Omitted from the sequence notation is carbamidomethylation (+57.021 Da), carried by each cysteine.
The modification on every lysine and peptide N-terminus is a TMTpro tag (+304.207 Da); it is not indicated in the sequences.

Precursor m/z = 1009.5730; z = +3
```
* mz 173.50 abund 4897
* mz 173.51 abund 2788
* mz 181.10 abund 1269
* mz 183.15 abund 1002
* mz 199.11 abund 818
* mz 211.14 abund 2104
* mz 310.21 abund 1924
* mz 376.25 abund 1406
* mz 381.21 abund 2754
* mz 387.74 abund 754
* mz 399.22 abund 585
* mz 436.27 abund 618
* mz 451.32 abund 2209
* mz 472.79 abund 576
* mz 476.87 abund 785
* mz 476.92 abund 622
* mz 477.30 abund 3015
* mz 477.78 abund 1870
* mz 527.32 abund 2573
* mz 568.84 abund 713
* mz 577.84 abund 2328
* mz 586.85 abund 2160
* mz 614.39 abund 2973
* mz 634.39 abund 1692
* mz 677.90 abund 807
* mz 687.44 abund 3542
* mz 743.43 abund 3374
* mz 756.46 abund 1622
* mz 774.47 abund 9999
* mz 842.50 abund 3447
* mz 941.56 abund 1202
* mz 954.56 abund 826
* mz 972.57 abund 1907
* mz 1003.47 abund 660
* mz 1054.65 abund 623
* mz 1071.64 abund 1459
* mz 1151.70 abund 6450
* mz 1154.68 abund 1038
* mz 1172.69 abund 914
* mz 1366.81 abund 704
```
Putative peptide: ATPLSPTVTLSMSADVPLVVEYK
Confidence in the match: firm, 99%
Molecular formula: C125[13C]14H230N26[15N]4O41S | Backbone bonds with an ion: 14 of 22 | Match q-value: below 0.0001 | Protein: Proliferating cell nuclear antigen (Pcna, P17918) | Location: 218-240 | Taxon: Mus musculus | Residues whose order the peaks leave open: P3-L4, P6-T7, L10-V16
Assigned peaks:
181.10,internal TP-H2O
183.15,internal PL-CO
199.11,internal TP
211.14,internal PL
310.21,internal VPL
376.25,b1
399.22,internal TPLS
451.32,y1
477.30,b2
614.39,y2
687.44,b4
743.43,y3
756.46,b5-H2O
774.47,b5
842.50,y4
941.56,y5
954.56,b7-H2O
972.57,b7
1054.65,y6
1071.64,b8
1151.70,y7
1154.68,b9-H2O
1172.69,b9

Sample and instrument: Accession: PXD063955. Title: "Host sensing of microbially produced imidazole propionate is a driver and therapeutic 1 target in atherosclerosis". Origin (species): Mus musculus. Enzyme: trypsin. Acquisition: HCD on Orbitrap Fusion.